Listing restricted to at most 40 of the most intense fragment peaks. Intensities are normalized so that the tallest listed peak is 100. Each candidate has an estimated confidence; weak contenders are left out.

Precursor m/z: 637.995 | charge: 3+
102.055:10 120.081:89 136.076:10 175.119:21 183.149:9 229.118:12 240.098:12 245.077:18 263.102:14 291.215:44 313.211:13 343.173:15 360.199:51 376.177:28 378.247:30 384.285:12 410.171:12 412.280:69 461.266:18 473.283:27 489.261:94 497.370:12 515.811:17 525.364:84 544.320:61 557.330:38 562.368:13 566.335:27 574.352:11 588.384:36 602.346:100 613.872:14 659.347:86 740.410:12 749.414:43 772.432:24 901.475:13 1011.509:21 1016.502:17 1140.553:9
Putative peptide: [iTRAQ4plex]-AC[Carbamidomethyl]LIFFDEIDAIGGAR (prob. 99%)
PTMs: an iTRAQ 4-plex tag on the N-terminus and carbamidomethylation on C2
Calculated mass: 1910.9682 Da
Explained intensity: 64%
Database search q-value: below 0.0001
Protein: 26S proteasome regulatory subunit 7 (Psmc2, P46471)
Protein positions: 269-284
Taxon: Mus musculus
What each peak is: 602.346 b4, 489.261 b3, 120.081 Imm-F, 659.347 y7, 544.320 y6, 360.199 y4, 749.414 b5, 376.177 b2, 473.283 y5, 772.432 y8, 175.119 y1, 1011.509 b7, 461.266 a3, 245.077 internal DE, 1016.502 y10, 343.173 y4-NH3, 263.102 internal FD, 901.475 y9, 410.171 internal FFD, 229.118 internal ID, 574.352 a4, 102.055 Imm-E, 1140.553 b8

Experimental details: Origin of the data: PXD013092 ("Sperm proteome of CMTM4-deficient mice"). Sampled organism(s): Mus musculus. Sample details: material: sperm; itraq mix: Cmtm4 knockout and wild type. Proteolytic enzyme: trypsin. Mass spectrometer: Q Exactive.